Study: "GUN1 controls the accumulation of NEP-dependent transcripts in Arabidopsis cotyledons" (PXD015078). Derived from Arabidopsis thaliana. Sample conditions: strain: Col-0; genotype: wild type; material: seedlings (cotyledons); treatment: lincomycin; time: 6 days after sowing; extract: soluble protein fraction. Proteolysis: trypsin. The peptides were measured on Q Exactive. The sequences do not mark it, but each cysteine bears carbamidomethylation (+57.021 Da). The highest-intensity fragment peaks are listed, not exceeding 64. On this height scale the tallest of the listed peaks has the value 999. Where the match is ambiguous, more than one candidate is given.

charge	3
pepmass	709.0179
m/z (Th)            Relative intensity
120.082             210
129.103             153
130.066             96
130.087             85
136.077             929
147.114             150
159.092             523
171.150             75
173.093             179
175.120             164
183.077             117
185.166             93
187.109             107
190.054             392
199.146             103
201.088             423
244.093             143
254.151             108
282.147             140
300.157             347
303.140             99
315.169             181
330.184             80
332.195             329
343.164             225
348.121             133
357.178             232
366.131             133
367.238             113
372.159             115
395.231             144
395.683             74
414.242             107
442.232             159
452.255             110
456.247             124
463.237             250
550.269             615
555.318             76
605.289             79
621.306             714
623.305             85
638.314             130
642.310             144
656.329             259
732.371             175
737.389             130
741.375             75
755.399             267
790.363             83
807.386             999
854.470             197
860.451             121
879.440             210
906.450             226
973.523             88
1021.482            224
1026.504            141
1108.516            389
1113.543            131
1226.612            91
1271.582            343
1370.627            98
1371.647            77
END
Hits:
#1 EAVIGADVVYSDVWASMGQK [99%]
Chemical formula: C94H145N23O31S
Precursor error: +5.7 ppm
Intensity explained: 73%
Bond coverage: 14 of 19
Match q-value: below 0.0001
Neutral mass: 2124.032 Da
Stretches of unproven order: E1-A2, I4-D7, G18-Q19
Peaks accounted for:
  129.10 y1-H2O
  130.09 y1-NH3
  136.08 immonium Y
  147.11 y1
  159.09 immonium W
  171.15 internal VV-CO
  173.09 a2
  183.08 b2-H2O
  199.15 internal VV
  201.09 b2
  244.09 internal GAD
  282.15 b3-H2O
  300.16 b3
  315.17 y3-NH3
  332.20 y3
  343.16 internal GADV
  348.12 internal YSD-H2O
  357.18 internal IGAD
  366.13 internal YSD
  395.23 b4-H2O
  395.68 y7-NH3^2
  452.26 b5-H2O
  463.24 y4
  550.27 y5
  621.31 y6
  638.31 b7-H2O
  656.33 b7
  737.39 b8-H2O
  755.40 b8
  790.36 y7-NH3
  807.39 y7
  854.47 b9
  906.45 y8
  1021.48 y9
  1108.52 y10
  1271.58 y11